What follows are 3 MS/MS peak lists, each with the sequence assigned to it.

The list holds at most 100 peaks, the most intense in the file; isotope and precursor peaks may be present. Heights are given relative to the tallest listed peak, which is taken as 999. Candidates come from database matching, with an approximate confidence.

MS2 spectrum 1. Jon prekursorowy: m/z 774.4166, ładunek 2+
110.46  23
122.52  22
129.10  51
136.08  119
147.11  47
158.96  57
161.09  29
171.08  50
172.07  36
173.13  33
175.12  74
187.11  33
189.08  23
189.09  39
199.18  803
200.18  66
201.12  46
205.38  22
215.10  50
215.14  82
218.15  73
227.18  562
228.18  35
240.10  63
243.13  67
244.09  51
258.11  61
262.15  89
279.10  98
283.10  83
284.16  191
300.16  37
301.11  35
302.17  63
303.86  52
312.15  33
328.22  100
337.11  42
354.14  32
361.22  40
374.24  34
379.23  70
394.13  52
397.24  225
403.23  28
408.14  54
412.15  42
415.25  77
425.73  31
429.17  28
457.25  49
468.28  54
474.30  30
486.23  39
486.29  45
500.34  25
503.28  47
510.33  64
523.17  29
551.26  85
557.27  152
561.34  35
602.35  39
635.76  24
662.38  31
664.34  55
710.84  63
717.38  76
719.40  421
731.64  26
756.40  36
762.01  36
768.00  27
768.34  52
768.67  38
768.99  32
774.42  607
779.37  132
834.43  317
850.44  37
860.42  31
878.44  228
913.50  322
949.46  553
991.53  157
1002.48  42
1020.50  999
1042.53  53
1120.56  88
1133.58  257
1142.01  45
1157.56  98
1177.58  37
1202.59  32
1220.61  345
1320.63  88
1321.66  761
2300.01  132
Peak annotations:
ion	m/z
y_1	175.12
y_2	262.15
y_3	361.22
y_4	474.30
y_5	561.34
y_6	662.38
y_7	719.40
y_8	834.43
y_9	949.46
y_10	1020.50
y_11	1133.58
y_12	1220.61
y_13	1321.66
b_2	227.18
b_3	328.22
b_4	415.25
y_10-H2O	1002.48
y_12-H2O	1202.59
b_4-H2O	397.24
b_5-H2O	510.33
a_2	199.18
p++	774.42
internal TS-CO	161.09
internal TS-H2O	171.08
internal SL-CO	173.13
internal VS	187.11
internal TS	189.09
internal SL	201.12
internal IT	215.14
internal ITS-H2O	284.16
internal LAD	300.16
internal ITS	302.17
a_2 isotope	200.18
b_2 isotope	228.18
Sequence: IITSLADDGTSLVSR (prob. 99%)
Modified residues: none | Calculated mass: 1546.8203 Da | Protein's organism: Nitrososphaera viennensis

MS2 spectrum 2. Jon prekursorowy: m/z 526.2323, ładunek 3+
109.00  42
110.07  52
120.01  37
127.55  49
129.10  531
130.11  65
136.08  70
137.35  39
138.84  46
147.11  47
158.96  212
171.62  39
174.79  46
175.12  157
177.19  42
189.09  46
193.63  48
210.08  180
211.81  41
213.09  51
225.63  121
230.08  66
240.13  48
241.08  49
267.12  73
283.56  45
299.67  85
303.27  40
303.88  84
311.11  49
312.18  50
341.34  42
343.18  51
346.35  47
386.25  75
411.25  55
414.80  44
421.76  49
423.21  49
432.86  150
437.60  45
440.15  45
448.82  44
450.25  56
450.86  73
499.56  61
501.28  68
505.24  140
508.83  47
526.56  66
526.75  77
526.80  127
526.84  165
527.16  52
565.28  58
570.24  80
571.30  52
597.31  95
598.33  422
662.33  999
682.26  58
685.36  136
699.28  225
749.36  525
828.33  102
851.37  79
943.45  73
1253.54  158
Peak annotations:
ion	m/z
y_1	175.12
y_3	450.25
y_3++	225.63
y_4	565.28
y_5	662.33
y_6	749.36
b_3	423.21
b_4	570.24
b_5	699.28
b_6	828.33
y_3-CH4SO	386.25
y_3-CH4SO++	193.63
y_4-CH4SO	501.28
y_5-CH4SO	598.33
y_6-CH4SO	685.36
y_8-CH4SO	943.45
y_10-CH4SO	1253.54
b_5-NH3	682.26
internal YM[+15.9949]E	440.15
Imm-Y	136.08
Sequence: KMYM[+15.9949]EESPDM[+15.9949]KR (prob. 90%); else KM[+15.9949]YMEESPDM[+15.9949]KR (prob. 10%)
Modified residues: oxidation on M4 and oxidation on M10 | Calculated mass: 1575.6731 Da | Protein's organism: Nitrososphaera viennensis

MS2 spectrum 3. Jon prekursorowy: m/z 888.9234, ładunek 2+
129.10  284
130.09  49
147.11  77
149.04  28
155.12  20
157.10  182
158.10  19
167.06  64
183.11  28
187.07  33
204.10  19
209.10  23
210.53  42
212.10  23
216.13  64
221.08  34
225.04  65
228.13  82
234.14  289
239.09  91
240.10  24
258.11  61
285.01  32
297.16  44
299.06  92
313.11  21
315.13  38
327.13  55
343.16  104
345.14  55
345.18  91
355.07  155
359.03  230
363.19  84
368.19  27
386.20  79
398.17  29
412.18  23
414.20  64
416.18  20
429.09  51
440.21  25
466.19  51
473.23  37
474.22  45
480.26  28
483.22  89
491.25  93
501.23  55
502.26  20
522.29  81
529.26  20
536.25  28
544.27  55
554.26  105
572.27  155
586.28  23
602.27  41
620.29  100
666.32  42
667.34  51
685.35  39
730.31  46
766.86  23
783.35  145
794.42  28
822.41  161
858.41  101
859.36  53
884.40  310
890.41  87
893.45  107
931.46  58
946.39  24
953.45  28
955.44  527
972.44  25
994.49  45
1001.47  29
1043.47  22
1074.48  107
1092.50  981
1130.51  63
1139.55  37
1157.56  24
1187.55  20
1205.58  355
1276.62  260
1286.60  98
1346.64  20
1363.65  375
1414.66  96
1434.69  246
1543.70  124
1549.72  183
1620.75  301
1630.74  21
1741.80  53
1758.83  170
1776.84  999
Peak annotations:
ion	m/z
y_1	147.11
y_2	234.14
y_3	363.19
y_4	491.25
y_5	620.29
y_6	783.35
y_7	884.40
y_8	955.44
y_9	1092.50
y_10	1205.58
y_11	1276.62
y_12	1363.65
y_13	1434.69
y_14	1549.72
y_15	1620.75
b_2	157.10
b_3	228.13
b_4	343.16
b_5	414.20
b_6	501.23
b_7	572.27
b_8	685.35
b_9	822.41
b_10	893.45
b_11	994.49
b_12	1157.56
b_13	1286.60
b_14	1414.66
b_15	1543.70
b_16	1630.74
y_1-NH3	130.09
y_2-H2O	216.13
y_3-H2O	345.18
y_4-H2O	473.23
y_4-NH3	474.22
y_9-H2O	1074.48
y_12-NH3	1346.64
b_6-H2O	483.22
b_7-H2O	554.26
b_8-H2O	667.34
b_12-H2O	1139.55
a_2	129.10
a_5	386.20
a_7	544.27
a_9	794.42
p	1776.84
internal AD	187.07
internal HA	209.10
internal EQ-H2O	240.10
internal EQ	258.11
internal QES-H2O	327.13
internal QES	345.14
b_2 isotope	158.10
Sequence: GVADASAIHATYEQESK (prob. 99%)
Modified residues: none | Calculated mass: 1775.8326 Da | Protein's organism: Nitrososphaera viennensis

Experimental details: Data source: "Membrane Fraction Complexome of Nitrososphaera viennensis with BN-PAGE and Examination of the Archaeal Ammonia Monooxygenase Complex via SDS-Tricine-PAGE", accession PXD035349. Source species: Nitrososphaera viennensis EN76. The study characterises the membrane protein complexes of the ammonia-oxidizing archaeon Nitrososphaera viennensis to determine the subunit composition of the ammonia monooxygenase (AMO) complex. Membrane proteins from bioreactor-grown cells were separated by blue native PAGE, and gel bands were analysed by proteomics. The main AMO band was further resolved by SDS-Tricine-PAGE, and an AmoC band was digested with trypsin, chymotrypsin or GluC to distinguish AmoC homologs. Digestion protease: trypsin. Instrument: Q Exactive HF. Where isotope peaks gave a fragment's charge, it was converted to its singly charged m/z.